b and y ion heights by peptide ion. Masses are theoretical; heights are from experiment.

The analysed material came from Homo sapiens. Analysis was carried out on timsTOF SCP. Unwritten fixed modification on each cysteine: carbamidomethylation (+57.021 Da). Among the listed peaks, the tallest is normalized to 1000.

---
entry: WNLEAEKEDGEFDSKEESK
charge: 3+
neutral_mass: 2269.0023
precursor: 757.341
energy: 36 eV
peaks:
  301.130: 451  # b2
  411.696: 558  # y7++
  414.214: 754  # b3
  543.256: 836  # b4
  782.334: 942  # b13++
  822.384: 410  # y7
  864.384: 935  # y15++
  928.905: 869  # y16++
  969.452: 533  # y8
  985.447: 1000  # y17++

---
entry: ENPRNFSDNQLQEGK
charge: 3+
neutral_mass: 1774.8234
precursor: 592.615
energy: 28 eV
peaks:
  333.177: 368  # y3
  461.235: 1000  # y4
  537.734: 991  # b9++
  574.320: 688  # y5
  611.290: 208  # b5
  702.378: 651  # y6
  758.358: 849  # b6
  766.876: 915  # y13++
  816.421: 896  # y7
  931.448: 585  # y8

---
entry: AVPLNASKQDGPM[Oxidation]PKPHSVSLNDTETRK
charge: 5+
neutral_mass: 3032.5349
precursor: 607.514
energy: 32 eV
peaks:
  404.262: 563  # y3
  432.215: 1000  # y7++
  455.261: 533  # b9++
  533.304: 509  # y4
  634.352: 436  # y5
  742.379: 691  # y13++
  749.379: 327  # y6
  863.422: 424  # y7
  1063.538: 333  # y9
  1081.564: 376  # b11

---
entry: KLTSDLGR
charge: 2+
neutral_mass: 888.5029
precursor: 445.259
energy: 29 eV
peaks:
  242.186: 285  # b2
  343.234: 160  # b3
  345.224: 439  # y3
  460.251: 242  # y4
  545.293: 110  # b5
  547.283: 550  # y5
  648.331: 1000  # y6
  761.415: 177  # y7

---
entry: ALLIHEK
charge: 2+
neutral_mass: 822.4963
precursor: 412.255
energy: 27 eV
peaks:
  413.214: 698  # y3
  526.298: 780  # y4
  548.355: 335  # b5
  639.382: 1000  # y5
  752.466: 368  # y6

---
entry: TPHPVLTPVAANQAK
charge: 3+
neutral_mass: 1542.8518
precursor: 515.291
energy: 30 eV
peaks:
  266.648: 605  # b5++
  336.167: 490  # b3
  373.713: 476  # b7++
  399.727: 695  # y8++
  422.240: 462  # b8++
  433.219: 462  # b4
  460.251: 376  # y4
  531.289: 462  # y5
  532.288: 662  # b5
  602.326: 1000  # y6
  645.372: 362  # b6
  701.394: 495  # y7
  746.420: 462  # b7
  798.447: 371  # y8
  942.541: 48  # b9

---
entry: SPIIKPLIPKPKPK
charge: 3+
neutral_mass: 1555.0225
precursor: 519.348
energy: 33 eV
peaks:
  244.166: 735  # y2
  298.176: 742  # b3
  347.734: 818  # y6++
  372.261: 371  # y3
  411.260: 1000  # b4
  469.313: 886  # y4
  480.318: 750  # b9++
  509.345: 833  # y9++
  539.355: 765  # b5
  573.392: 871  # y10++
  597.408: 379  # y5
  636.408: 455  # b6
  686.476: 849  # y12++
  694.461: 742  # y6
  749.492: 568  # b7
  807.545: 561  # y7
  862.576: 273  # b8
  920.629: 303  # y8
  1017.682: 477  # y9

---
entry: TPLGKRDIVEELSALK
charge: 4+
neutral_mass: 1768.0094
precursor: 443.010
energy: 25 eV
peaks:
  312.192: 544  # b3
  331.234: 544  # y3
  384.722: 588  # b7++
  418.266: 1000  # y4
  555.319: 860  # b10++
  619.841: 904  # b11++
  660.393: 853  # y6
  980.589: 559  # b9

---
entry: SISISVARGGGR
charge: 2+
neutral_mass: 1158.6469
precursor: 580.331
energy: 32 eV
peaks:
  346.183: 723  # y4
  573.322: 1000  # y6
  672.390: 857  # y7
  759.422: 403  # y8
  872.506: 76  # y9
  959.538: 277  # y10
  985.543: 521  # b11

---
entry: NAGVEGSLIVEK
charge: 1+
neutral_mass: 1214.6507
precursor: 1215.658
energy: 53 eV
peaks:
  471.220: 381  # b5
  488.308: 375  # y4
  601.392: 337  # y5
  615.273: 569  # b7
  688.424: 337  # y6
  728.357: 425  # b8
  745.445: 444  # y7
  841.441: 1000  # b9
  874.488: 587  # y8
  940.510: 363  # b10
  1069.552: 562  # b11
  1101.615: 350  # y11

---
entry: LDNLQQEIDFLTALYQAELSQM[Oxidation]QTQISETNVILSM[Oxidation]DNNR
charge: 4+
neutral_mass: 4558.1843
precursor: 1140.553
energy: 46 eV
peaks:
  289.162: 402  # y2
  433.195: 430  # y7++
  518.232: 332  # y4
  665.267: 421  # y5
  712.362: 463  # b6
  752.299: 1000  # y6
  841.405: 173  # b7
  865.383: 280  # y7
  954.489: 145  # b8
  978.467: 248  # y8
  1069.516: 332  # b9
  1216.584: 252  # b10